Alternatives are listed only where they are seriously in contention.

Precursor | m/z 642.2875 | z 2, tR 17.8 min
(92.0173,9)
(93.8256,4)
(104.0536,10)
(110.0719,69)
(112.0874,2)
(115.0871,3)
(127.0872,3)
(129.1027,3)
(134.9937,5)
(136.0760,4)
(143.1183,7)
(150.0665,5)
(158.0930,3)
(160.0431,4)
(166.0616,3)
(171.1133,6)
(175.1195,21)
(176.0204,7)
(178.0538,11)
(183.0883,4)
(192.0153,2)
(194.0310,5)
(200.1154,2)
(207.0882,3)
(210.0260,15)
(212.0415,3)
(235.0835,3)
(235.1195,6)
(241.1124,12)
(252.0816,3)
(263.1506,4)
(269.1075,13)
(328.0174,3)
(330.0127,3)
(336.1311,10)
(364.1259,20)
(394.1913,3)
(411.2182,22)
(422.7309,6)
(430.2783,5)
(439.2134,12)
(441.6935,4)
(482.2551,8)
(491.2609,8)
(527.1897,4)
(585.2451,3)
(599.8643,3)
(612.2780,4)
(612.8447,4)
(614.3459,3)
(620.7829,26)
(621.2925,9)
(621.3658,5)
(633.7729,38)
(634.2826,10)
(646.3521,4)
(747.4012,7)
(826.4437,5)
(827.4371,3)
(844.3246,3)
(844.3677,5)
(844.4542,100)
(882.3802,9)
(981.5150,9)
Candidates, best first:
1. [Carbamyl]-RMAPAESYC[Carbamidomethyl]R	tentative, 40%
2. none of these	tentative, 60%
Neutral mass: 1282.560 Da
Peak assignments: {"104.0536": "immonium M", "112.0874": "immonium R-17", "136.0760": "immonium Y", "158.0930": "y(1)-17", "175.1195": "y(1)", "200.1154": "b(1)", "441.6935": "y(7)(2+)", "585.2451": "y(4)", "633.7729": "p-17(2+)", "882.3802": "y(7)"}

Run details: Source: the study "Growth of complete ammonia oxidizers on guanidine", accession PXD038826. Species: Candidatus Nitrospira inopinata. Cells lysed in urea/thiourea, reduced with DTT, alkylated with iodoacetamide, trypsin digested, desalted on C18 ZipTips; nanoLC-MS on Q Exactive HF, Orbitrap MS 350-1550 m/z at 120,000 resolution. Digestion protease: trypsin. Fragment spectra were generated by HCD and measured on Q Exactive HF.